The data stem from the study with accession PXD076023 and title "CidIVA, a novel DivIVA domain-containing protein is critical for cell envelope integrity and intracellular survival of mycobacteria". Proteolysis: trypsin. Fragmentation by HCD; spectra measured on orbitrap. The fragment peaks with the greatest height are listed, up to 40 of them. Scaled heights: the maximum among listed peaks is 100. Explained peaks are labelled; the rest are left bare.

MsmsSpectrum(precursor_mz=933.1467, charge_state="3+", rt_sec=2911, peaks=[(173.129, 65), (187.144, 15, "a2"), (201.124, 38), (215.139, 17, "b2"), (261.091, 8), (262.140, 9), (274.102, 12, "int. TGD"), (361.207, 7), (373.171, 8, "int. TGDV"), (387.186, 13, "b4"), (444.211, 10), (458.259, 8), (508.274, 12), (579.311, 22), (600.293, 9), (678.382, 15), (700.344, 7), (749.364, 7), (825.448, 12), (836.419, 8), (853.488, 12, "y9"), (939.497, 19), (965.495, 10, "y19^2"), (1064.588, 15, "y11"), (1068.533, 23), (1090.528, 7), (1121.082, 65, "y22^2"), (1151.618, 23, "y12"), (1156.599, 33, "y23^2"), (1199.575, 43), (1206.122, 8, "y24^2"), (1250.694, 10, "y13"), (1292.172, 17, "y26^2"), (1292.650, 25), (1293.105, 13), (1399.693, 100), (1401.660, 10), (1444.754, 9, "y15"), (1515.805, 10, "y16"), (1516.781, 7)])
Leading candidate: LTGDVAPDVWEVAGHVSPNPGGVGPLTR (confidence 0.90)
Mods: none
Molecular formula: C124H193N35O39
Theoretical neutral mass: 2796.4195 Da
Precursor error: -0.4 ppm
Bonds covered: 11 of 27
Stretches of unproven order: L1-T2, G3-D4, P7-V9, W10-V12, G14-H15, P18-N19, P20-R28